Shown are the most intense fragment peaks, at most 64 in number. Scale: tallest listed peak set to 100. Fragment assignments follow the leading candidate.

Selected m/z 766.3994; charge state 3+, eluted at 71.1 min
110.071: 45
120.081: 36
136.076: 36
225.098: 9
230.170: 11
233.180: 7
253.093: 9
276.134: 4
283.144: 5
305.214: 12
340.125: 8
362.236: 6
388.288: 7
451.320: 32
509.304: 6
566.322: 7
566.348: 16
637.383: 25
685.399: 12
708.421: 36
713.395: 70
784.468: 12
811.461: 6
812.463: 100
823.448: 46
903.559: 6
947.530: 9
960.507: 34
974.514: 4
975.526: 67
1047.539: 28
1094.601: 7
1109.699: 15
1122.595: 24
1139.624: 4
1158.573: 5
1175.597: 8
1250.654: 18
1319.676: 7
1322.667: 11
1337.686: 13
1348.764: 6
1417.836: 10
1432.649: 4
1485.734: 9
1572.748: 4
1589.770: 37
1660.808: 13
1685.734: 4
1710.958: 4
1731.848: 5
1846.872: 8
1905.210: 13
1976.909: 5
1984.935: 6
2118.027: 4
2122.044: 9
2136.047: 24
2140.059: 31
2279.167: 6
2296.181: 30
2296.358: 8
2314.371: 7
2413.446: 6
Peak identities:
  110.071 Imm-H
  120.081 Imm-F
  136.076 Imm-Y
  225.098 int. SH
  253.093 int. HD
  276.134 int. FQ
  305.214 intact tag
  340.125 int. SHD
  362.236 b1
  451.320 y1
  509.304 b2
  566.322 b3
  566.348 y2
  637.383 y3
  685.399 a4
  708.421 y4
  713.395 b4
  784.468 a5
  812.463 b5
  823.448 y5
  947.530 a6
  960.507 y6
  975.526 b6
  1047.539 y7
  1094.601 a7
  1122.595 b7
  1158.573 y8-NH3
  1175.597 y8
  1250.654 b8
  1319.676 b9-H2O
  1322.667 y9
  1337.686 b9
  1485.734 y10
  1572.748 b11-NH3
  1589.770 b11
  1660.808 b12
  1731.848 b13
  1846.872 b14
Match: (tmtpro)-GFGFVYFQSHDAADK(tmtpro), almost certain
Elemental formula: C95[13C]14H155N21[15N]4O29 | Mass error: -0.4 ppm | Intensity explained: 78% | Measured neutral mass: 2296.176 Da | Order not shown by the fragments: none

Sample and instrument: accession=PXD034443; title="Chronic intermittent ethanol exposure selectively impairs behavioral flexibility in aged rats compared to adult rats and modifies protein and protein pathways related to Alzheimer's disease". This one is from Rattus norvegicus. Sample details: material: hippocampus; time: aged (70 weeks old at start); tmt mix: ethanol gavage and water gavage rats; fraction: 12. Protease for the digest: trypsin. What were the spectra measured on? Q Exactive HF.